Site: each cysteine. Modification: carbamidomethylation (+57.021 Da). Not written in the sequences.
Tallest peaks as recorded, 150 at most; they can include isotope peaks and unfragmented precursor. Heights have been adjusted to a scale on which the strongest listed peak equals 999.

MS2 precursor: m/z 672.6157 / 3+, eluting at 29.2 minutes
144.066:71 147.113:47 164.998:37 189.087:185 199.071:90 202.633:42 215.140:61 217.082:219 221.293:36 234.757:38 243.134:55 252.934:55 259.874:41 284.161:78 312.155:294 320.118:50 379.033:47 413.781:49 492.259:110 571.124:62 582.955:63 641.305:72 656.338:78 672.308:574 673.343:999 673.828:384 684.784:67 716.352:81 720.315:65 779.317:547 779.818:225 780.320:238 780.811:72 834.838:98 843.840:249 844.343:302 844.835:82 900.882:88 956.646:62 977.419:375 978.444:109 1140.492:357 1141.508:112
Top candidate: DTLEGDNMYTCSHCGKK
Posterior probability: 99%
Monoisotopic mass: 2014.8183 Da; Precursor error: +3.5 ppm; Bond coverage: 7 of 16; Taxon: Homo sapiens; Precursor neutral mass: 2014.825 Da; Order not shown by the fragments: D1-T2, G5-M8, Y9-C11, S12-H13, C14-K16
Annotation: 147.113 = y1 | 189.087 = a2 | 199.071 = b2-H2O | 215.140 = int TL | 217.082 = b2 | 243.134 = int LE | 312.155 = b3-H2O | 492.259 = y4 | 684.784 = y11-NH3++ | 716.352 = y6 | 779.317 = y13++ | 779.818 = y13++ isotope | 780.320 = y13++ 2nd isotope | 834.838 = y14-H2O++ | 843.840 = y14++ | 844.343 = y14++ isotope | 1140.492 = y9

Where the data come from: The sample originates from Homo sapiens. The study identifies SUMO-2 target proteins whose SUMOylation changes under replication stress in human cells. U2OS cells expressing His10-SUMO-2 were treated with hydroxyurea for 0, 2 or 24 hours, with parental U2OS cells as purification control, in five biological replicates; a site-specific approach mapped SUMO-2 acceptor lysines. Recorded for this sample: strain: U2OS; treatment: hydroxyurea; time: 24 h; extract: His10-SUMO-2 conjugate purification (denaturing). Protease for the digest: trypsin. Fragmentation: HCD.